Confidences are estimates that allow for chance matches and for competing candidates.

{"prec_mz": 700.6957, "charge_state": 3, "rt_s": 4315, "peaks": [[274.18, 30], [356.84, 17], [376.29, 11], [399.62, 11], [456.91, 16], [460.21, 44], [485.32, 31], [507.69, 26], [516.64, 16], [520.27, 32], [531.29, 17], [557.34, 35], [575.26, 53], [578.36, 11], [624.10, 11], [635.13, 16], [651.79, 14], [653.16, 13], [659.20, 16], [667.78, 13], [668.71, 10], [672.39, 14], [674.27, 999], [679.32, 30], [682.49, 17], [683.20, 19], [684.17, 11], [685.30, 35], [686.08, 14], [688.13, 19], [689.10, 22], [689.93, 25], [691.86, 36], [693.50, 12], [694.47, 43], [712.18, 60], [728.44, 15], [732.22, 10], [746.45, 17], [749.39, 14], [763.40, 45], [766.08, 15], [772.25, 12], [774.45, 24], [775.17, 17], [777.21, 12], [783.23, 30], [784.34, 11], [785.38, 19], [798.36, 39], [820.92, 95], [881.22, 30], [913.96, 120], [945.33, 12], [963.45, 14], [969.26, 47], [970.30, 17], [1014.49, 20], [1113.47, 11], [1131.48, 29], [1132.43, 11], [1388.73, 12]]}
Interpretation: (tmt)-ATEPGLFSVWAHN(deam)GEVR
How sure: 0.99
Competing matches: none in contention
Matched intensity: 30%
Bonds covered: 8 of 16
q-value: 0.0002
Residues whose order the peaks leave open: A1-G5, F7-V9, G14-E15, V16-R17
What each peak is:
y2	274.18
y4	460.21
y5	575.26
y6	712.18
y7	783.23
y8	969.26
y8^2	485.32
b5	685.30
b6	798.36
b9	1131.48
b12^2	763.40
b13^2	820.92
b15^2	913.96
b8-H2O	1014.49
b8-H2O^2	507.69
y7 isotope	784.34
y8 isotope	970.30
b9 isotope	1132.43

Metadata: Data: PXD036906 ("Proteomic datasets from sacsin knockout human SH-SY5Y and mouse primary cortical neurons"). Derived from Mus musculus. Proteolytic enzyme: trypsin. These are CID spectra. Expect fragment mass errors of up to 0.5 m/z.